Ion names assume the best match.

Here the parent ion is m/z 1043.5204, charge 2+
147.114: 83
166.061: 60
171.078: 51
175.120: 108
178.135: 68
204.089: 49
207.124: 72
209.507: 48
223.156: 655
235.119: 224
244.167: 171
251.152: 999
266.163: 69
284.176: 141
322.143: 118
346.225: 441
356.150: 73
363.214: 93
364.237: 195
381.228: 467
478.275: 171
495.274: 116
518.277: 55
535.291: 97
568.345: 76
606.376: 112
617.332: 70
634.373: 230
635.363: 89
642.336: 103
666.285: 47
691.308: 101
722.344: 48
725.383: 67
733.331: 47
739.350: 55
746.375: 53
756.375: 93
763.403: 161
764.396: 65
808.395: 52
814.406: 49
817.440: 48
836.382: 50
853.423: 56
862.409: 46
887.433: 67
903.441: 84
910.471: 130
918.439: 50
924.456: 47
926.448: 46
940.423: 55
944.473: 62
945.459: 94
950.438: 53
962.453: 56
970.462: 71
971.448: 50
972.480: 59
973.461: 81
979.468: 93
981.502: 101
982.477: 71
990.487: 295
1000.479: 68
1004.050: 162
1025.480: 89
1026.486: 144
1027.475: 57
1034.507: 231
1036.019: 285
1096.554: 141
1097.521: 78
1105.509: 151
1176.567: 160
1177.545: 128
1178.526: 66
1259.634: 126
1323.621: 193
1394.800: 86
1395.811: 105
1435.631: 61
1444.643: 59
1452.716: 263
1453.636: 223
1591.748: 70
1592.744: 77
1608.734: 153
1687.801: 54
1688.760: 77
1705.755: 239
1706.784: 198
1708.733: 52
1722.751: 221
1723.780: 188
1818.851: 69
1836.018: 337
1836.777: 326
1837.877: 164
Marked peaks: y1 at 147.114, int. PH-CO at 207.124, a2 at 223.156, int. PH at 235.119, b2 at 251.152, y2-H2O at 266.163, y2 at 284.176, b3-H2O at 346.225, y3-H2O at 363.214, b3 at 364.237, y3 at 381.228, b4 at 478.275, y4 at 495.274, b5-NH3 at 518.277, b5 at 535.291, a6 at 606.376, b6-NH3 at 617.332, b6 at 634.373, y5 at 642.336, y6-NH3 at 739.350, b7-NH3 at 746.375, y6 at 756.375, b7 at 763.403, y7 at 903.441, b8 at 910.471, y16²⁺ at 918.439, b17²⁺ at 970.462, y8-H2O at 972.480, y8-NH3 at 973.461, b9 at 981.502, y8 at 990.487, precursor-H2O²⁺ at 1034.507, b10 at 1096.554, y9 at 1105.509, y11 at 1323.621, y12-NH3 at 1435.631, b14 at 1591.748, b14 M+1 at 1592.744, y14 at 1608.734, b15-H2O at 1687.801, b15-NH3 at 1688.760, y15-NH3 at 1705.755, y16-NH3 at 1818.851
Sequences that fit: {"HLLNGVEFADSFNFNPHK": "99%"}
Mods: none
Error: +9.3 ppm
Share of listed intensity explained: 55%
Cleavages seen: 16 of 17
Protein: Aromatic-L-amino-acid decarboxylase (DDC, P20711)
Taxon: Homo sapiens
Precursor neutral mass: 2085.026 Da
Order not fixed by the main ion series: H1-L2

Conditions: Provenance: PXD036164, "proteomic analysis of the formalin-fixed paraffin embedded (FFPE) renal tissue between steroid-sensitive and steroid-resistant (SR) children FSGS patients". This one is from Homo sapiens. Sample details: material: kidney biopsy, formalin-fixed paraffin-embedded; clinical group: focal segmental glomerulosclerosis (children). The digestion used trypsin. Acquired on Q Exactive HF with HCD.